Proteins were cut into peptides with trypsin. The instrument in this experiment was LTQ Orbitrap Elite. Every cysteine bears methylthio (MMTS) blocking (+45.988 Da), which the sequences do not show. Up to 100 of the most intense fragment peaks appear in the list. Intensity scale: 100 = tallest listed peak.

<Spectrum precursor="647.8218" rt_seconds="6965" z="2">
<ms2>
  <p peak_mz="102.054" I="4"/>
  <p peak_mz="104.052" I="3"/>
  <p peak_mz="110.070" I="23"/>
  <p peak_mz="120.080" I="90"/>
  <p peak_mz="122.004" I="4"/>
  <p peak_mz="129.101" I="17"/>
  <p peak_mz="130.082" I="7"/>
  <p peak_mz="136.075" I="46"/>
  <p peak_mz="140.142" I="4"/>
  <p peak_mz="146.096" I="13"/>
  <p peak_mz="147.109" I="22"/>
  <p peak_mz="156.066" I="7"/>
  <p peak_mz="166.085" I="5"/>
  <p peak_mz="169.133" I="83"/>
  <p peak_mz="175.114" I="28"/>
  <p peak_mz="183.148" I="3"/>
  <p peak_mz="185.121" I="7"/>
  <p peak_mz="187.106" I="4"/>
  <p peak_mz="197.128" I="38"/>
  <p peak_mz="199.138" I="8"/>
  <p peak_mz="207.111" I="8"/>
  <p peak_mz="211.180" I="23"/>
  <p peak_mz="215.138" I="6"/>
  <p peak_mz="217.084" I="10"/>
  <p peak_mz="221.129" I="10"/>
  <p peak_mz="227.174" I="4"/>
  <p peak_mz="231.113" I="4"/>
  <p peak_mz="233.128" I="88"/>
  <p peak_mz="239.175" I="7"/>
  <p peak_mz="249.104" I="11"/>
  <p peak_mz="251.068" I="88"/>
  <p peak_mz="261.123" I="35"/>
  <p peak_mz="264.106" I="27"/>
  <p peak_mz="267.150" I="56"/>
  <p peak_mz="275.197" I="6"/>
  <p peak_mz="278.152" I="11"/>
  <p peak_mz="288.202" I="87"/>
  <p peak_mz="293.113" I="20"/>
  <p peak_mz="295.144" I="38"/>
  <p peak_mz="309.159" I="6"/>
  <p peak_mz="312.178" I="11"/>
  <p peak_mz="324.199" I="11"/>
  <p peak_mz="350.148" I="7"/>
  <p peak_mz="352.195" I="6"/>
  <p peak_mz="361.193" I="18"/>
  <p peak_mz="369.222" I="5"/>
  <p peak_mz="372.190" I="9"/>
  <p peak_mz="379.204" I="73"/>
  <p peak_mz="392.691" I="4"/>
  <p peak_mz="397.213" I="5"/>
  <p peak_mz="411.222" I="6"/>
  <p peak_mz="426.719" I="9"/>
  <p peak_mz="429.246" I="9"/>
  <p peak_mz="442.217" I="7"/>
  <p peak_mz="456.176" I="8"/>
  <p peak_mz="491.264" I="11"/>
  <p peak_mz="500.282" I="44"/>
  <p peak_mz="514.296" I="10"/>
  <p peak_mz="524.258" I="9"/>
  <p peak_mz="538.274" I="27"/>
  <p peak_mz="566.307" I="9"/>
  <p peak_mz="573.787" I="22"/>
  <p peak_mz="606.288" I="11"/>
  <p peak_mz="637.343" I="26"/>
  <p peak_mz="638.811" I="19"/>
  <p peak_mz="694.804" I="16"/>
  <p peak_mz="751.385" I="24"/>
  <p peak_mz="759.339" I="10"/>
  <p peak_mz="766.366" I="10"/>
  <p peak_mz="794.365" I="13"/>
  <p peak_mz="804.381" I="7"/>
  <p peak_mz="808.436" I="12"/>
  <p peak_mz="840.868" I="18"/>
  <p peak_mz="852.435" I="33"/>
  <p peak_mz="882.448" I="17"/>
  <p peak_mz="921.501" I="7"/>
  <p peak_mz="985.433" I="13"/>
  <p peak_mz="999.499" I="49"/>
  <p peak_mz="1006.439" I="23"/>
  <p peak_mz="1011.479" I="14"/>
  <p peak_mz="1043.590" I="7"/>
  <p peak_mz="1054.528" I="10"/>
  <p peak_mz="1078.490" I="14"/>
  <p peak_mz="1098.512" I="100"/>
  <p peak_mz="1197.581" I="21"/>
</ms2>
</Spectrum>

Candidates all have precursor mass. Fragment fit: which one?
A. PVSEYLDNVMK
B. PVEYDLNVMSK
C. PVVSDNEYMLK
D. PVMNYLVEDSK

A: PVSEYLDNVMK. In terms of matched b and y ions, the counts are 8 for A, 3 for B, 3 for C and 4 for D.

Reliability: 0.95
Peak identities: 278.152 y2; 491.264 y4; 606.288 y5; 1011.479 y8; 1098.512 y9; 1197.581 y10; 197.128 b2; 804.381 b7; 129.101 y1-H2O; 261.123 y2-NH3; 169.133 a2; 638.811 p-H2O^2; 102.054 imm. E; 104.052 imm. M; 136.075 imm. Y
Looks chimeric with: FFFTNHPDLR (2+, m/z 647.32): 288.202 y2; 295.144 b2; 500.282 y4; 637.343 y5; 751.385 y6; 794.365 b6; 852.435 y7; 999.499 y8; 1006.439 b8